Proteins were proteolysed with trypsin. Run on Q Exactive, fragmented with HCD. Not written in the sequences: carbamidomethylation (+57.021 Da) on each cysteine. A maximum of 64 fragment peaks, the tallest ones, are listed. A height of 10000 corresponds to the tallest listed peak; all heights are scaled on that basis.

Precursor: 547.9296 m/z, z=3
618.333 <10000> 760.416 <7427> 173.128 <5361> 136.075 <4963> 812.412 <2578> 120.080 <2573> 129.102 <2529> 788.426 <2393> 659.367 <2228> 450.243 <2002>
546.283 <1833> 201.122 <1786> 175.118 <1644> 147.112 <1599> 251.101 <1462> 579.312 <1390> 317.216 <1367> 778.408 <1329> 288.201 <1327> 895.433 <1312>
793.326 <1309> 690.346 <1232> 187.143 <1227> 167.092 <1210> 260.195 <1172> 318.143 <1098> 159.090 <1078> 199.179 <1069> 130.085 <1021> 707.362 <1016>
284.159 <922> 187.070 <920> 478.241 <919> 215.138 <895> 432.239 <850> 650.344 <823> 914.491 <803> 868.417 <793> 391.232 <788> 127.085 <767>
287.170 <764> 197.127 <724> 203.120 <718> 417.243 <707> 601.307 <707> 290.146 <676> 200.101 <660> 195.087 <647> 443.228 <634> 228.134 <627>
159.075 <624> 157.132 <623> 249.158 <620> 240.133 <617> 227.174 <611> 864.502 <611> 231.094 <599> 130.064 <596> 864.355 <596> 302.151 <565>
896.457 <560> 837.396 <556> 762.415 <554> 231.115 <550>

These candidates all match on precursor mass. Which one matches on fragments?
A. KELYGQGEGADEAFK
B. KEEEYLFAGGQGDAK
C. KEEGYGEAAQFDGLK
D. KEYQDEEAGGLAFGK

C fits best.

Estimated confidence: 0.99
Fragment assignments: 120.080 F immonium; 129.102 y1-H2O; 130.085 y1-NH3; 136.075 Y immonium; 147.112 y1; 240.133 b2-H2O; 260.195 y2; 317.216 y3; 432.239 y4; 579.312 y5; 690.346 y6-NH3; 707.362 y6; 778.408 y7; 793.326 b7; 864.355 b8